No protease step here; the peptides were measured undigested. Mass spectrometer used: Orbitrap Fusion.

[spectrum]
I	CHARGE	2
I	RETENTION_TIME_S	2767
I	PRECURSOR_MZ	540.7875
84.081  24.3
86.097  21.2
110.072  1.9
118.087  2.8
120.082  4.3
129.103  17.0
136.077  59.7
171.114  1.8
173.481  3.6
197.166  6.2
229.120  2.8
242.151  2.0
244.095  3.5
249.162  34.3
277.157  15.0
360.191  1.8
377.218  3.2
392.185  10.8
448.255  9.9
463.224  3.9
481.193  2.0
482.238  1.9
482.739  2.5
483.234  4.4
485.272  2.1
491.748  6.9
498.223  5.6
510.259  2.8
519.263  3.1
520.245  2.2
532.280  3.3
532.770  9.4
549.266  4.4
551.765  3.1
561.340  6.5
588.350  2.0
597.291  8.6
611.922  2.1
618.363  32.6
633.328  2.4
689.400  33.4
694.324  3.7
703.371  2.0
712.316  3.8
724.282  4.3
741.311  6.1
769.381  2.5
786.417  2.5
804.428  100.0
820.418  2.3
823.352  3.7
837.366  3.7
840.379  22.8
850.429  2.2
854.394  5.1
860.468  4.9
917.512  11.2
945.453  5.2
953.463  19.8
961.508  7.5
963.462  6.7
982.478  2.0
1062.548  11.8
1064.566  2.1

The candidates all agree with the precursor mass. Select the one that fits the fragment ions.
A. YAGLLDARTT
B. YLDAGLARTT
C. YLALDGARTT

Choice B (YLDAGLARTT).

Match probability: 99%
Labelled peaks: 86.10 [L/I immonium], 136.08 [Y immonium], 171.11 [internal GL], 229.12 [internal LD], 242.15 [internal AGL], 244.10 [internal DAG], 249.16 [a2], 277.16 [b2], 360.19 [y3-NH3], 377.22 [y3], 392.19 [b3], 448.26 [y4], 463.22 [b4], 520.25 [b5], 532.28 [p-NH3^2+], 561.34 [y5], 618.36 [y6], 633.33 [b6], 689.40 [y7], 786.42 [y8-H2O], 804.43 [y8], 860.47 [b8], 917.51 [y9]